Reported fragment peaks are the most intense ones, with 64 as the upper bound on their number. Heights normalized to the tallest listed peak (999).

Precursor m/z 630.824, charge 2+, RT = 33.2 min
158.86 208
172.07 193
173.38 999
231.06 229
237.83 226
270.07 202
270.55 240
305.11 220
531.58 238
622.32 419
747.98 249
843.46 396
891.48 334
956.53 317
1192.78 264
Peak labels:
305.11,y(3) +GND
843.46,b(7)
956.53,b(8) +I
231.06,y(2)-NH3
622.32,p-NH3^2
Proposed sequence: IKHVMSFIGND [60%]
Precursor neutral mass: 1259.633 Da

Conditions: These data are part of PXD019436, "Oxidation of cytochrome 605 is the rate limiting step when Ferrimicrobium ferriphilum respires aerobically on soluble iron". The sample originates from Ferrimicrobium acidiphilum DSM 19497. Recorded for this sample: strain: DSM 19497; material: cells. The protease here was trypsin. Setup: Orbitrap Fusion, HCD.